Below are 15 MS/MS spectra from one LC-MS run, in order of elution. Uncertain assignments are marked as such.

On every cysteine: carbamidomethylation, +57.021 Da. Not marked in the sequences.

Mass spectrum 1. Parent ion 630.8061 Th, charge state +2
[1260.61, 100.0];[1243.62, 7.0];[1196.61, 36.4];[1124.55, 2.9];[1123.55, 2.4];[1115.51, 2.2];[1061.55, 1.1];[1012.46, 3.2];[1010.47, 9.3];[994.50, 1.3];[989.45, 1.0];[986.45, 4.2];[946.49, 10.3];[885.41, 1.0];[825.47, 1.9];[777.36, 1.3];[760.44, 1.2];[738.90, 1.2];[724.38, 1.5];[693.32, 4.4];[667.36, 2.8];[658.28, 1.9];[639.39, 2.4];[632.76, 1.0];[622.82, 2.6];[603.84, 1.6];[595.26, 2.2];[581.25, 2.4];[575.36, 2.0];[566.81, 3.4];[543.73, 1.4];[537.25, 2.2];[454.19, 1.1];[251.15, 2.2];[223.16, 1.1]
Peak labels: prec = 1260.61 | y9 = 1010.47 | y6 = 693.32 | b9 = 986.45 | y10 iso1 = 1124.55 | b6 = 667.36 | y10 = 1123.55 | b2 = 251.15 | b7 = 724.38 | a2 = 223.16
Peptide call: HLGIM(ox)VGM(ox)DQK
Reliability: probable
Lower-ranked matches: none in contention
Explained intensity: 58%

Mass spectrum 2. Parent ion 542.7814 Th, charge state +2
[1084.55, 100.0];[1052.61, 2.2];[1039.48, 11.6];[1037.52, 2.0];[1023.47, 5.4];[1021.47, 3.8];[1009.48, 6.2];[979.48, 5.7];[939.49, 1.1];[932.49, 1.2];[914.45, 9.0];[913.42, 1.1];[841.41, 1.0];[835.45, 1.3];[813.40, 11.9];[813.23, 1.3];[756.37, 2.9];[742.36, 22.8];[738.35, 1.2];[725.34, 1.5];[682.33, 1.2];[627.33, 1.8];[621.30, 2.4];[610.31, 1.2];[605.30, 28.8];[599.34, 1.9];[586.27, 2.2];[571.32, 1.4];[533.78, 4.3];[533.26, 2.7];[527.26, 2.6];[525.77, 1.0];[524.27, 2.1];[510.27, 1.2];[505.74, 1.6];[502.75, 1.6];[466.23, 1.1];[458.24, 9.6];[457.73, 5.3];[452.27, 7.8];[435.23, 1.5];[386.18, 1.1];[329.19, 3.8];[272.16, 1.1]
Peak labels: prec = 1084.55 | y5 = 605.30 | y6 = 742.36 | y7 = 813.40 | y4 = 458.24 | y8 = 914.45 | y8++ = 457.73 | prec-H2O++ = 533.78 | y3 = 329.19 | b7 = 756.37 | a6 = 599.34 | b6 = 627.33 | y6-NH3 = 725.34 | b7-H2O = 738.35 | b3 = 272.16
Peptide call: GITAHFEPGR
Reliability: confident
Lower-ranked matches: none in contention
Explained intensity: 73%

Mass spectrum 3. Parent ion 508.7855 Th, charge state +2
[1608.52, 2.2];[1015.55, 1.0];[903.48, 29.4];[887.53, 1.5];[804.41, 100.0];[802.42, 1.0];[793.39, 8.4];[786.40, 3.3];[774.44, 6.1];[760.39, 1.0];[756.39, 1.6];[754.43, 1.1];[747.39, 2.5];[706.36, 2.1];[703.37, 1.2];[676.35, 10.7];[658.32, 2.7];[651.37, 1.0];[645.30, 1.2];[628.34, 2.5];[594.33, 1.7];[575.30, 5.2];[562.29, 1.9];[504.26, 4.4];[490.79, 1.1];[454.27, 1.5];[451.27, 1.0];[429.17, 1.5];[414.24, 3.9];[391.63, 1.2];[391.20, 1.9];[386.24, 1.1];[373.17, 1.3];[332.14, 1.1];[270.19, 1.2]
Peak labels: y8 = 804.41 | y9 = 903.48 | y6 = 676.35 | y5 = 575.30 | y4 = 504.26 | y8-H2O = 786.40 | y7 = 747.39 | y3-H2O = 373.17
Peptide call: IVGATAIEDK
Reliability: confident
Lower-ranked matches: none in contention
Explained intensity: 74%

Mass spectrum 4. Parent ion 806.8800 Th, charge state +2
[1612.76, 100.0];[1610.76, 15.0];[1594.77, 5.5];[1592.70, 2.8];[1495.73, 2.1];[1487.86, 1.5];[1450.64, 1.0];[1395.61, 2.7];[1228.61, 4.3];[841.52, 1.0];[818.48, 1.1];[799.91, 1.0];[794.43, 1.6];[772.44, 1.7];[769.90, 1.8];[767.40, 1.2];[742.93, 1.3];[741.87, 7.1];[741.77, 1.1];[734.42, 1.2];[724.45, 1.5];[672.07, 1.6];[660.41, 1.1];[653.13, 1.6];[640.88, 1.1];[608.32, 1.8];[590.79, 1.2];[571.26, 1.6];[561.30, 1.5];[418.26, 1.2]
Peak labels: prec = 1612.76 | b12 = 1395.61 | y4 = 418.26 | y7 = 767.40
Peptide call: EAWSDKEAYDVTAK
Reliability: possible
Lower-ranked matches: none in contention

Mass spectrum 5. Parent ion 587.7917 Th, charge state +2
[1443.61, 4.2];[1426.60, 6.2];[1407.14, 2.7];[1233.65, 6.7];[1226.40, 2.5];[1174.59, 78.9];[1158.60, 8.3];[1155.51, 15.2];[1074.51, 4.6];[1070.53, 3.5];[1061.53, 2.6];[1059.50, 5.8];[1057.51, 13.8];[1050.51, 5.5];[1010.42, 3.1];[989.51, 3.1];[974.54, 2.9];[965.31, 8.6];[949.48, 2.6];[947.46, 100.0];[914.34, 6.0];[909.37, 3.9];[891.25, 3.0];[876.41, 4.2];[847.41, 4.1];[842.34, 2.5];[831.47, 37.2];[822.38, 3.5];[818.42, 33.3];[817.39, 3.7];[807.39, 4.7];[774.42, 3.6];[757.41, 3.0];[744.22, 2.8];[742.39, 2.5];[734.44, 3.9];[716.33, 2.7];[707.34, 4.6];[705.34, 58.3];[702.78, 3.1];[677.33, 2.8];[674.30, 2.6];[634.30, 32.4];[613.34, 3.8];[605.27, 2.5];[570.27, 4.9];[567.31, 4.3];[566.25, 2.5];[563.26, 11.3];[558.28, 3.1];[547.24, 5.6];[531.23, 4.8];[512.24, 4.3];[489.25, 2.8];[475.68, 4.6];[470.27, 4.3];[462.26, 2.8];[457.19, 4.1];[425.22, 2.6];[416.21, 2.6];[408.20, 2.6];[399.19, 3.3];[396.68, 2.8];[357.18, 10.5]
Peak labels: y8 = 947.46 | prec = 1174.59 | y6 = 705.34 | y7 = 818.42 | y5 = 634.30 | y9-H2O = 1057.51 | y4 = 563.26 | b3 = 357.18 | b4 = 470.27
Peptide call: VQELAACLDR
Reliability: probable
Lower-ranked matches: none in contention
Explained intensity: 57%

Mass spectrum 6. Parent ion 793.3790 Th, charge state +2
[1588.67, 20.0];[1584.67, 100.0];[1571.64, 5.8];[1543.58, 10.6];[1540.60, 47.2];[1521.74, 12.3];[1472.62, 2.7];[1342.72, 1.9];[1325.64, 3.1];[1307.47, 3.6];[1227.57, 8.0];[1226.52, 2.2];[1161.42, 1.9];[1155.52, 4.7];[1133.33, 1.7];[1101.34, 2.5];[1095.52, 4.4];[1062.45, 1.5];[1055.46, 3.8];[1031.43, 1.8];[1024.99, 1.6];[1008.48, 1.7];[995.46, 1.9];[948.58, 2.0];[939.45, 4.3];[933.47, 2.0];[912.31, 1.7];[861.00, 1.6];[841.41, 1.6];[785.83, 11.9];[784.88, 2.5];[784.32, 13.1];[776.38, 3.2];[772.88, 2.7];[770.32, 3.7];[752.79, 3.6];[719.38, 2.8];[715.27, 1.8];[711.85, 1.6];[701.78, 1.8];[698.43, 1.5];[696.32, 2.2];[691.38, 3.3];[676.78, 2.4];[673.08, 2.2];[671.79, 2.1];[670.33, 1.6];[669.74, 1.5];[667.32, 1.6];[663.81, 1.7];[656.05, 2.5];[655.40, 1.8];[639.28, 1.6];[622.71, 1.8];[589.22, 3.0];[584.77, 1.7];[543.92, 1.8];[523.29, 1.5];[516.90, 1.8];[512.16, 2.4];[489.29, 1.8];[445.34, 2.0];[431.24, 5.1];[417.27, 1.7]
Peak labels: b4 = 431.24 | y10 = 1155.52 | y8 = 939.45 | y7 = 776.38 | y12 = 1325.64 | b9 = 995.46
Peptide call: LM(ox)VATDYGQVEDTK
Reliability: probable
Lower-ranked matches: none in contention
Explained intensity: 6%

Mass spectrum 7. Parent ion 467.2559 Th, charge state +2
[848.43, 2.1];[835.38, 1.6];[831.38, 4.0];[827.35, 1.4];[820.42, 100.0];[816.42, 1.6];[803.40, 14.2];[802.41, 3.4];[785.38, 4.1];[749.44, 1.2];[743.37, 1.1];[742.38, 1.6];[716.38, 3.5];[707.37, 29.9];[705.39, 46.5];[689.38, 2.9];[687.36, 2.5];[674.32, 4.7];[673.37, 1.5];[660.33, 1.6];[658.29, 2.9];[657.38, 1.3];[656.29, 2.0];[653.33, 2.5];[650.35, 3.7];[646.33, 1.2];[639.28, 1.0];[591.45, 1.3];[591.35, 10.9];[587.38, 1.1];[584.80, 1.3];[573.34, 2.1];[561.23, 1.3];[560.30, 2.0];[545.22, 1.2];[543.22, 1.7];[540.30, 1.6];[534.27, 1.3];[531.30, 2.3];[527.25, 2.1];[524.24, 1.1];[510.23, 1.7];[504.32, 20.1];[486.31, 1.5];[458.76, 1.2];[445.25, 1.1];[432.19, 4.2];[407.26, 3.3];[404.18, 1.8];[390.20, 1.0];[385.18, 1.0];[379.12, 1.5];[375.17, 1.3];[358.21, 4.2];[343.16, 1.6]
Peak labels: y7 = 820.42 | y6 = 705.39 | y4 = 504.32 | y5 = 591.35 | b6 = 674.32 | PFL internal = 358.21 | y7-H2O = 802.41 | y3 = 407.26 | b5 = 527.25 | y5-H2O = 573.34 | b3 = 343.16
Peptide call: LDNSPFLK
Reliability: confident
Lower-ranked matches: none in contention
Explained intensity: 62%; Protein's organism: Phytophthora nicotianae

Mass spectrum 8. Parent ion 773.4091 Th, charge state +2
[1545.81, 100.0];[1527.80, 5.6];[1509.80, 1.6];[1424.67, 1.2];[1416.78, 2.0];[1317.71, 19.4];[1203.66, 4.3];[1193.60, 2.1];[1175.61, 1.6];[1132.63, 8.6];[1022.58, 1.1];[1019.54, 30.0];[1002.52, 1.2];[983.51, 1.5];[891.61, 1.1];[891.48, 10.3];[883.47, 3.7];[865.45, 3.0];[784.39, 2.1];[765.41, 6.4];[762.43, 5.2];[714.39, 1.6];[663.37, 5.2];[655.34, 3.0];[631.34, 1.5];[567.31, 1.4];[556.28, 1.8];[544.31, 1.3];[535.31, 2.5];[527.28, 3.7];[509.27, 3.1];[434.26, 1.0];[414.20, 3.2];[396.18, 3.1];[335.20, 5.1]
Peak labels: prec = 1545.81 | y9 = 1019.54 | y13 = 1317.71 | y8 = 891.48 | y10 = 1132.63 | y6 = 663.37 | y7 = 762.43 | y3 = 335.20 | y11 = 1203.66 | b6 = 527.28 | b5 = 414.20 | b5-H2O = 396.18 | b6-H2O = 509.27 | b9-H2O = 865.45 | b7 = 655.34 | y5 = 535.31 | b8 = 784.39 | b12-H2O = 1193.60 | y14 = 1416.78 | y9-NH3 = 1002.52 | y4 = 434.26
Peptide call: EVGGAIQEVQTVSTK
Reliability: confident
Lower-ranked matches: none in contention
Explained intensity: 87%

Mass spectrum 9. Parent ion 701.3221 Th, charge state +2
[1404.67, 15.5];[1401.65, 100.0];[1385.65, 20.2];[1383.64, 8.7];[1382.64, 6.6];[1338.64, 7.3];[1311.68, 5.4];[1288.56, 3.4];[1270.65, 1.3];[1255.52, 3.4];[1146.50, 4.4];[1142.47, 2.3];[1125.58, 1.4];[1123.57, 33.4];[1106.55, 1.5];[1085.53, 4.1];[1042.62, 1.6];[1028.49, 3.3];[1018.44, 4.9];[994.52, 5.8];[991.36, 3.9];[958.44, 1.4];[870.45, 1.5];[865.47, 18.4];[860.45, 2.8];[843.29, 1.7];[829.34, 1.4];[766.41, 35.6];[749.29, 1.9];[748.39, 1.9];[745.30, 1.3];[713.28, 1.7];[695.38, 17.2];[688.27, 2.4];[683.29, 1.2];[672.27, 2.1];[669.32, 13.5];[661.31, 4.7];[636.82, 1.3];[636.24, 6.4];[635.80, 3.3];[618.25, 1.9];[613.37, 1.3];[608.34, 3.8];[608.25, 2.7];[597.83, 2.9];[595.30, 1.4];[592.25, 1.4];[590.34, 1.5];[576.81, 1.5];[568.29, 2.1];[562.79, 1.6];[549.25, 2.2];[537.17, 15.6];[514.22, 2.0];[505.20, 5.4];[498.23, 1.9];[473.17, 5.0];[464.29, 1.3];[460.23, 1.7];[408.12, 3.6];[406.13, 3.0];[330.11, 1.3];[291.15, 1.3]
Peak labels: prec = 1401.65 | y8 = 766.41 | y11 = 1123.57 | y9 = 865.47 | y7 = 695.38 | b4 = 537.17 | prec-CH4SO++ = 669.32 | b5 = 636.24 | y10 = 994.52 | b4-CH4SO = 473.17 | y6 = 608.34 | b3 = 408.12 | b12 = 1255.52 | y12++ = 635.80 | M(ox)EE internal = 406.13 | a5 = 608.25 | b11 = 1142.47 | y8-H2O = 748.39 | y11-NH3 = 1106.55 | y6-H2O = 590.34 | y4 = 464.29
Peptide call: MM(ox)EEVASSGGFLK
Reliability: probable
Lower-ranked matches: M(ox)MEEVASSGGFLK, unlikely
The site of the modification is ambiguous.
Explained intensity: 65%

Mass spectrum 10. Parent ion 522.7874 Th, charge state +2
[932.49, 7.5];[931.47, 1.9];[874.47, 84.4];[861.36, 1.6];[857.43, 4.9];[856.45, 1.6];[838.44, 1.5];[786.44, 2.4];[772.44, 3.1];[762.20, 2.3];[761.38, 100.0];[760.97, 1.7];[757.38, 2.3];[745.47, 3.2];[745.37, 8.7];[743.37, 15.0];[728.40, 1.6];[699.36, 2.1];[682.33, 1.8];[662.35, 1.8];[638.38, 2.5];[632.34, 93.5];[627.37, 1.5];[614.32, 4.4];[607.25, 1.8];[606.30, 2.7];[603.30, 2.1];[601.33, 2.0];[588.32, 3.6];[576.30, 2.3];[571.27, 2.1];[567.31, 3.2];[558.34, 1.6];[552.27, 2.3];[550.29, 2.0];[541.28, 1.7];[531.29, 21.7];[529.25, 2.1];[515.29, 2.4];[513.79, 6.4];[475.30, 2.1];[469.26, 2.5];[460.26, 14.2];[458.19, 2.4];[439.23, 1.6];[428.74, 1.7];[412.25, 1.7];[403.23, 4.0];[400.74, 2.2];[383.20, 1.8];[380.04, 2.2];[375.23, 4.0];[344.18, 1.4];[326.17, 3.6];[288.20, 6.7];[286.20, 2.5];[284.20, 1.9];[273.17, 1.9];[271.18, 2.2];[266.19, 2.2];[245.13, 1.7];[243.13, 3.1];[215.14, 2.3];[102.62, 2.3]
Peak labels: y7 = 761.38 | y6 = 632.34 | y8 = 874.47 | y5 = 531.29 | y7-H2O = 743.37 | y4 = 460.26 | y2 = 288.20 | prec-H2O++ = 513.79 | y8-NH3 = 857.43 | y6-H2O = 614.32 | y3 = 403.23 | LET-H2O internal = 326.17 | b6-H2O = 567.31 | LE internal = 243.13 | LE-CO internal = 215.14 | b8 = 757.38 | b3-H2O = 266.19 | y2-NH3 = 271.18 | b3 = 284.20 | y8-H2O++ = 428.74 | y8-H2O = 856.45 | LET internal = 344.18
Peptide call: GILETAGDLR
Reliability: confident
Lower-ranked matches: none in contention
Explained intensity: 79%

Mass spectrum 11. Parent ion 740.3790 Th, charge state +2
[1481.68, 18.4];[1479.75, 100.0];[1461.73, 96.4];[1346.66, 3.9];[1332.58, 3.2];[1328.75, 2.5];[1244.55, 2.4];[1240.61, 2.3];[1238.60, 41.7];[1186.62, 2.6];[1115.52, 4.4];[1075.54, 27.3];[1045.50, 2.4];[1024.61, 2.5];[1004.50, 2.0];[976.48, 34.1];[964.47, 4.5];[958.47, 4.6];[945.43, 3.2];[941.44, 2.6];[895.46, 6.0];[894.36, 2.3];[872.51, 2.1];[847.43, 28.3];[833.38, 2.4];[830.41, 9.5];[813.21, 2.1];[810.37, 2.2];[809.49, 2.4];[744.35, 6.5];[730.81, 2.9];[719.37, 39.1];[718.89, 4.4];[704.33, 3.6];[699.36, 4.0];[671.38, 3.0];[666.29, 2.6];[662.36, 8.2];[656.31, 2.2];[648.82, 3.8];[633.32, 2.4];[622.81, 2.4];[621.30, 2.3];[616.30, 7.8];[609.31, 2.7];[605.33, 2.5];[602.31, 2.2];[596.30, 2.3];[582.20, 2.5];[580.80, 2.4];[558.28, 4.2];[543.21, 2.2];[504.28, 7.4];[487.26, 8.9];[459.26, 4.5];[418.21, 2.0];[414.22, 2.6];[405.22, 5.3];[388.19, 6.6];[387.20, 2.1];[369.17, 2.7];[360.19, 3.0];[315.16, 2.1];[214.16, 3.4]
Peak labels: prec = 1479.75 | y11 = 1238.60 | y7 = 719.37 | y9 = 976.48 | y8 = 847.43 | y10 = 1075.54 | y8-NH3 = 830.41 | b4-NH3 = 487.26 | y6 = 662.36 | b5-NH3 = 616.30 | b4 = 504.28 | b3-NH3 = 388.19 | b6-NH3 = 744.35 | y9-H2O = 958.47 | y7++ = 360.19 | a5 = 605.33 | b5 = 633.32 | b3-H2O = 387.20
Peptide call: QIYVEQGPEAFAK
Reliability: confident
Lower-ranked matches: none in contention
Explained intensity: 58%

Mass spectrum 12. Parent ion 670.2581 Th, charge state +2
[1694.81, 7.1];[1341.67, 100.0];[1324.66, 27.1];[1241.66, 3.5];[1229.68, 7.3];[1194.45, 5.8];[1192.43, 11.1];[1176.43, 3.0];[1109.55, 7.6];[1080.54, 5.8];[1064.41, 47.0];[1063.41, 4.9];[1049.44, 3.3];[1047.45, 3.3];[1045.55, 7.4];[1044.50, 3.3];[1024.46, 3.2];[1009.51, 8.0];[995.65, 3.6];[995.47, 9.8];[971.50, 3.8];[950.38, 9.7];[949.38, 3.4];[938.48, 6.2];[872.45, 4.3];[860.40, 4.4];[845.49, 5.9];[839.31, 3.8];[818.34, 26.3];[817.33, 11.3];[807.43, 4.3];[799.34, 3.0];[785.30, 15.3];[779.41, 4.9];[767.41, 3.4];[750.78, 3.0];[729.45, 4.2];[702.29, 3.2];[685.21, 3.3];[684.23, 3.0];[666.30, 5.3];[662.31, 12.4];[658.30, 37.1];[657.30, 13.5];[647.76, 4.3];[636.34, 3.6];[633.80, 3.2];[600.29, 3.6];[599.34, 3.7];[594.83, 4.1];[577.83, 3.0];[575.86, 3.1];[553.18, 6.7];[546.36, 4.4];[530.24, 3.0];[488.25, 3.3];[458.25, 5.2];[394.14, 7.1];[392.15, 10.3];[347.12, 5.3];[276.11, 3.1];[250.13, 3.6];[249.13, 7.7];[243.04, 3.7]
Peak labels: y5 = 657.30 | y6 = 817.33 | y9 = 1192.43 | b3 = 392.15 | y8 = 1063.41 | y4 = 600.29
Peptide call: FEDMCGDYFR
Reliability: probable
Lower-ranked matches: none in contention
Explained intensity: 10%

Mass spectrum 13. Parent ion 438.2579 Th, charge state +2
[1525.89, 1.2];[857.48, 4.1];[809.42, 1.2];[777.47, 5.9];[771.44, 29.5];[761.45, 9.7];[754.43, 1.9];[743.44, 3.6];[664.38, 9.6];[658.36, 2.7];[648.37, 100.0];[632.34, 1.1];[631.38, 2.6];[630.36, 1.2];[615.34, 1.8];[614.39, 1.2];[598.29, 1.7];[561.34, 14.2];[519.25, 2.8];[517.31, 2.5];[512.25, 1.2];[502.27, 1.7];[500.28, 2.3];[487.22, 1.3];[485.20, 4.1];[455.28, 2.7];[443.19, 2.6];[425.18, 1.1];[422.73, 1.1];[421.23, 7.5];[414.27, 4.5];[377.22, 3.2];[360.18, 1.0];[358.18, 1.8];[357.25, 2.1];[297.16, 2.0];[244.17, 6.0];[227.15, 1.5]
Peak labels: y6 = 648.37 | y5 = 561.34 | y7 = 761.45 | y2 = 244.17 | y4 = 414.27 | y7-H2O = 743.44 | b5 = 519.25 | y3 = 357.25 | b3-H2O = 297.16 | y6-H2O = 630.36 | b6 = 632.34
Peptide call: NLSFGLPK
Reliability: probable
Lower-ranked matches: none in contention
Explained intensity: 60%

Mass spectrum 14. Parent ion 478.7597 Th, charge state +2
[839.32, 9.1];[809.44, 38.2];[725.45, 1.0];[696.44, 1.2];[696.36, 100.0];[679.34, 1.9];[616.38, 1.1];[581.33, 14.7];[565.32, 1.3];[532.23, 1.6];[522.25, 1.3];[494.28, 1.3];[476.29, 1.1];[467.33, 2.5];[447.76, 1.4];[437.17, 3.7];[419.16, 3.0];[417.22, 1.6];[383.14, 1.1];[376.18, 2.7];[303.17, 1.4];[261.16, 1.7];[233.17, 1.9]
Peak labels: y6 = 696.36 | y7 = 809.44 | y5 = 581.33 | a2 = 233.17 | y6-NH3 = 679.34 | b2 = 261.16 | y4-H2O = 476.29
Peptide call: FLDSFSIK
Reliability: probable
Lower-ranked matches: none in contention
Explained intensity: 82%

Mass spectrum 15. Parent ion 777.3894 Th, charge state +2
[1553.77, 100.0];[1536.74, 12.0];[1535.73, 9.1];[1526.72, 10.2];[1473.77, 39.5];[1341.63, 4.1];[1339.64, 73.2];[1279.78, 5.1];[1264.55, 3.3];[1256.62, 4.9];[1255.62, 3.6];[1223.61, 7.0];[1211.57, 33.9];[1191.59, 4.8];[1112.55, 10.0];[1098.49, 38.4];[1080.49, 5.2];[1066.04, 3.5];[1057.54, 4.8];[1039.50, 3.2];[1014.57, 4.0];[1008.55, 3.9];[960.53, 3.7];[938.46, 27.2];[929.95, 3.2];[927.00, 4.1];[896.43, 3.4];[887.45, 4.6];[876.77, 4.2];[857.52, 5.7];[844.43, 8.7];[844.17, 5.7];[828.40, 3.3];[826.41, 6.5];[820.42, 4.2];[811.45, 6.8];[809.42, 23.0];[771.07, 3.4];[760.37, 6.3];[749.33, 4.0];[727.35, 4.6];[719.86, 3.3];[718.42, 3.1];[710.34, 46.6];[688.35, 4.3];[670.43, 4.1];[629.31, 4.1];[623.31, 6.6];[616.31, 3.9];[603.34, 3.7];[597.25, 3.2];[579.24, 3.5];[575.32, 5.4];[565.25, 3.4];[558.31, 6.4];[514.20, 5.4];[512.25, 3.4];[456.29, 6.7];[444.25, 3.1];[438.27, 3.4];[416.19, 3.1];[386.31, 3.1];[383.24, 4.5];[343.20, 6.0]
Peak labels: prec = 1553.77 | y11 = 1339.64 | y6 = 710.34 | y9 = 1098.49 | y10 = 1211.57 | y8 = 938.46 | y7 = 809.42 | b7 = 844.43 | y5 = 623.31 | b7-H2O = 826.41 | b3 = 343.20 | y9-H2O = 1080.49 | b6-H2O = 727.35 | b5 = 616.31 | b4-H2O = 438.27
Peptide call: TLQLCEVSDSFVR
Reliability: confident
Lower-ranked matches: none in contention
Explained intensity: 59%

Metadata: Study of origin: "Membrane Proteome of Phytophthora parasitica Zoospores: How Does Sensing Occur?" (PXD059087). This sample is of Phytophthora nicotianae origin. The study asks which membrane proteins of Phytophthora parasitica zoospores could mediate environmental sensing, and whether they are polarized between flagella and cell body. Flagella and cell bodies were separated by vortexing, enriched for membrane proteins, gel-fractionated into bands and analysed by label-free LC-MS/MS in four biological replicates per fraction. Experimental condition: material: zoospore cell body membrane fraction; time: zoospore stage; medium: V8 liquid medium, then 2% water agar for 7 days, zoospores released in water; extract: membrane-enriched (Mem-PER), SDS-PAGE gel band in-gel tryptic digest. The protease used was trypsin. MS used: timsTOF Pro.